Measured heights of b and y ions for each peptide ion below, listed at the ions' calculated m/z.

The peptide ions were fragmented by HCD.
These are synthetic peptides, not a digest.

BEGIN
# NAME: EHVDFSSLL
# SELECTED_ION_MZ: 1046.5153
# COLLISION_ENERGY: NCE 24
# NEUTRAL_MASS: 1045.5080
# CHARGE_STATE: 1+
# M/Z|INTENSITY|annotation
267.109|11|b2
366.177|23|b3
481.204|17|b4
566.318|1|y5
628.273|37|b5
681.345|3|y6
715.305|34|b6
780.414|9|y7
802.337|23|b7
915.421|100|b8
917.473|4|y8
END

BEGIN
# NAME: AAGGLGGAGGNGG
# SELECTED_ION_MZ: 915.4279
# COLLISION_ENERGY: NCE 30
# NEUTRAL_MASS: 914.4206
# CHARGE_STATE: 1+
# M/Z|INTENSITY|annotation
143.081|3|b2
200.103|3|b3
247.104|18|y3
257.124|29|b4
304.125|5|y4
361.147|30|y5
370.208|27|b5
427.230|26|b6
432.184|33|y6
484.251|57|b7
489.205|53|y7
546.227|100|y8
555.289|53|b8
612.310|14|b9
659.311|24|y9
669.331|21|b10
716.332|14|y10
773.354|40|y11
783.374|23|b11
840.396|12|b12
844.391|5|y12
END

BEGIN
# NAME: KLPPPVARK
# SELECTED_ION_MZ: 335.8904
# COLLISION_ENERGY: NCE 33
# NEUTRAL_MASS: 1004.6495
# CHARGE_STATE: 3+
# M/Z|INTENSITY|annotation
147.113|9|y1
242.186|16|b2
285.690|20|y5++
303.214|4|y2
334.216|34|y6++
339.239|33|b3
374.251|48|y3
382.742|11|y7++
436.292|13|b4
473.319|45|y4
570.372|100|y5
667.425|33|y6
END